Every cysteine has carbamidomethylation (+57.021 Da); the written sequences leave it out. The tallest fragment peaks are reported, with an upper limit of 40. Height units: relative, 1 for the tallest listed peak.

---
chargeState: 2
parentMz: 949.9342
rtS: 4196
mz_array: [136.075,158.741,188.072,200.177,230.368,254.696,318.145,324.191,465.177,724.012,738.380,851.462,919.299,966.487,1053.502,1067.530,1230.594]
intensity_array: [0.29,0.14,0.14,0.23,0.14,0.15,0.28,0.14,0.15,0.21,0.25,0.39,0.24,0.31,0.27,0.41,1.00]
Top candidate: GFPGYM(ox)YTDLASIYER
Estimated confidence: 0.90
Competing matches: none found
Mods: oxidation on M6; Theoretical neutral mass: 1897.8557 Da; Share of listed intensity explained: 65%; Cleavages seen: 5 of 15; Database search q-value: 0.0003; Protein match: Vacuolar proton pump subunit B (G4LWA8); Residues: 302-317; Observed mass: 1897.854 Da
Peak annotations:
Imm-Y	136.08
int PGY	318.15
int PGYM(ox)	465.18
y6	738.38
y7	851.46
y8	966.49
y9	1067.53
y10	1230.59

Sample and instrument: The sample comes from Schistosoma mansoni. Reanalysis of shotgun proteomics data from dissected esophageal fragments of adult Schistosoma mansoni worms, aimed at characterising esophageal gland proteins (such as MEG proteins) as potential vaccine antigens. The original design compared esophageal fragments with the posterior male body as a reference proteome. Peptides were generated by digestion with trypsin. Spectrometer: Q Exactive HF.